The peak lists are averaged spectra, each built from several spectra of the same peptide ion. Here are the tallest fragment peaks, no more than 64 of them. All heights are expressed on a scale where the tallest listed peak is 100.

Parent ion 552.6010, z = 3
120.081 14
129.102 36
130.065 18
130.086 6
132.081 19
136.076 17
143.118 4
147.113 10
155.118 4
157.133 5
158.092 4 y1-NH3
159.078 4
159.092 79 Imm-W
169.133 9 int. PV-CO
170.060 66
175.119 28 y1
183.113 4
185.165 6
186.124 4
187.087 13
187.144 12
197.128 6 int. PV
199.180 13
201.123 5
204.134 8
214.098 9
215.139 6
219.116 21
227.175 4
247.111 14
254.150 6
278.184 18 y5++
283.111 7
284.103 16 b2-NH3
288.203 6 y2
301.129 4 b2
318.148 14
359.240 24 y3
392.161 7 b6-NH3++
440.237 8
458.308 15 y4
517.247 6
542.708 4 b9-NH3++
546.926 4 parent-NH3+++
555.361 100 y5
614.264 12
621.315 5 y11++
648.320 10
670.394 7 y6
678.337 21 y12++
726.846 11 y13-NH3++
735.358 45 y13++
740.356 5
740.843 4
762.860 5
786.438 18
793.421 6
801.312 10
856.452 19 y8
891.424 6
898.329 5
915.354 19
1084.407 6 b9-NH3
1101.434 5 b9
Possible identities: {"WNNNRN[+0.9840]GEDPVAIR": 0.90, "WNNN[+0.9840]RNGEDPVAIR": 0.10}
The doubt is over which residue is modified.
Chemical formula: C69H106N24O24 | Intensity explained: 49% | Bond coverage: 10 of 13 | Protein's organism: Escherichia coli | Order not shown by the fragments: N4-N6, G7-E8

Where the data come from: Source organism: Escherichia coli. Fragmentation mode: HCD.